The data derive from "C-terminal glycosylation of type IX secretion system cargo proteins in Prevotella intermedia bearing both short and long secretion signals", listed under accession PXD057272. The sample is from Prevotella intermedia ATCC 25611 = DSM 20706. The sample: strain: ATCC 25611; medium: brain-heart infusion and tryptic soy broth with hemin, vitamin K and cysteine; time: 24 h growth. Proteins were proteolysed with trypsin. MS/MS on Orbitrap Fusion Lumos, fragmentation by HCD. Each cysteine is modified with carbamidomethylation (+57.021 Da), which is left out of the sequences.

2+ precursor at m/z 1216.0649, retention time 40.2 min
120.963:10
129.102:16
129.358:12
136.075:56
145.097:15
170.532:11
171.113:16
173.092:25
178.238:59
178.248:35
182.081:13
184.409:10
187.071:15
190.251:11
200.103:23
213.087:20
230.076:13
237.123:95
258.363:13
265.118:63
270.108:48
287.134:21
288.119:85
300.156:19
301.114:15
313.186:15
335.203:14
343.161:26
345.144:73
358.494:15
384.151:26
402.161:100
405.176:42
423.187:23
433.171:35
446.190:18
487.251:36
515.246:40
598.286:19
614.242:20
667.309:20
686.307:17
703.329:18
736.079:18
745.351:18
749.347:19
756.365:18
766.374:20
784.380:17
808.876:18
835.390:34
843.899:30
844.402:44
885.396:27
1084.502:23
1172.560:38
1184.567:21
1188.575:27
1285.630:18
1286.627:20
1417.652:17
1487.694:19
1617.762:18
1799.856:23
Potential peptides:
- TANDITSVEKENNAQAIGETYY (near certain, 99%)
Modified residues: none | Chemical formula: C103H159N27O41 | Theoretical neutral mass: 2430.1187 Da | Backbone bonds with an ion: 11 of 21 | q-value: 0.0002 | Observed mass: 2430.115 Da | Specificity: one end was not made by the enzyme | Residues whose order the peaks leave open: T1-A2, T6-S7, V8-E11, N12-A14, Q15-A16, I17-E19
Explained peaks:
120.963:10 "?"
129.102:16 "?"
129.358:12 "?"
136.075:56 "immonium Y"
145.097:15 "a2"
170.532:11 "?"
171.113:16 "?"
173.092:25 "b2"
178.238:59 "?"
178.248:35 "?"
182.081:13 "y1"
184.409:10 "?"
187.071:15 "?"
190.251:11 "?"
200.103:23 "?"
213.087:20 "?"
230.076:13 "?"
237.123:95 "?"
258.363:13 "?"
265.118:63 "?"
270.108:48 "b3-NH3"
287.134:21 "b3"
288.119:85 "internal GET"
300.156:19 "internal IGE"
301.114:15 "internal AND"
313.186:15 "internal QAI"
335.203:14 "?"
343.161:26 "internal NDI"
345.144:73 "y2"
358.494:15 "?"
384.151:26 "b4-H2O"
402.161:100 "b4"
405.176:42 "?"
423.187:23 "?"
433.171:35 "?"
446.190:18 "y3"
487.251:36 "a5"
515.246:40 "b5"
598.286:19 "b6-H2O"
614.242:20 "y5-H2O"
667.309:20 "?"
686.307:17 "?"
703.329:18 "b7"
736.079:18 "?"
745.351:18 "?"
749.347:19 "?"
756.365:18 "?"
766.374:20 "?"
784.380:17 "b8-H2O"
808.876:18 "?"
835.390:34 "b16-NH3++"
843.899:30 "b16++"
844.402:44 "b16++ isotope"
885.396:27 "?"
1084.502:23 "?"
1172.560:38 "?"
1184.567:21 "?"
1188.575:27 "b11"
1285.630:18 "?"
1286.627:20 "?"
1417.652:17 "?"
1487.694:19 "b14"
1617.762:18 "?"
1799.856:23 "?"